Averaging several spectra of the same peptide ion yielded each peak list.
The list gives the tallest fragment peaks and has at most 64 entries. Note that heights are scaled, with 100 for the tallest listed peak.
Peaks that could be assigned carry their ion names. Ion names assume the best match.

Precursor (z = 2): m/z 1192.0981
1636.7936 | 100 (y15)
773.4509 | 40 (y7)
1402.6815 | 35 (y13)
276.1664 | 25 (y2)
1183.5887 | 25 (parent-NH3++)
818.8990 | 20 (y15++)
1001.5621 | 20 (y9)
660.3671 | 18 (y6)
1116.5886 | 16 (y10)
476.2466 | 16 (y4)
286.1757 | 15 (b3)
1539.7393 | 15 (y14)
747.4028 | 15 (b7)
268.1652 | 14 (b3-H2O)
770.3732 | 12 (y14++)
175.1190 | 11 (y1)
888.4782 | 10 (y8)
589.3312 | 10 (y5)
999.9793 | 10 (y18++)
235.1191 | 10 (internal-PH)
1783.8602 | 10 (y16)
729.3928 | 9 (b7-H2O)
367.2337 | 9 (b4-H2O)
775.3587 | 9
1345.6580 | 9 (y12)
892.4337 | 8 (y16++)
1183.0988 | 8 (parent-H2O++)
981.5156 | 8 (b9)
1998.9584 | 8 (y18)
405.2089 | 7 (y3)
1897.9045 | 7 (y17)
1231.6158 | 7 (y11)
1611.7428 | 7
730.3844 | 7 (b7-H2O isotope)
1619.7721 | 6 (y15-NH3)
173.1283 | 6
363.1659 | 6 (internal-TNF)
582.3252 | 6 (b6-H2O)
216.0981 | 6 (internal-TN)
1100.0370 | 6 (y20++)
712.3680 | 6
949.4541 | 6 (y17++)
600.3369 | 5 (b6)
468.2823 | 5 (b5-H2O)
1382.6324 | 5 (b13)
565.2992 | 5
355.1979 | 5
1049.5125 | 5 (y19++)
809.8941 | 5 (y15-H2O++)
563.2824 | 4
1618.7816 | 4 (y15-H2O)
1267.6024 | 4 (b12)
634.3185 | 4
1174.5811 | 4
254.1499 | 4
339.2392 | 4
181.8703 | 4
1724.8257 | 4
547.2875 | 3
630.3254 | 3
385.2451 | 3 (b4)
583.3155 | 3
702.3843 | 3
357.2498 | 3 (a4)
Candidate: IATVTNFPHGNDDIDIALAETR
Confidence: 0.99
Modified residues: none | Monoisotopic mass: 2382.1816 Da | Explained intensity: 89% | Bonds covered: 20 of 21 | Source protein: Deoxyribose-phosphate aldolase (deoC, P0A6L0) | Position in protein: 70-91 | Species: Escherichia coli | Order not fixed by the main ion series: I1-A2

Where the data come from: This sample is of Escherichia coli origin. Tandem mass spectra were obtained by HCD.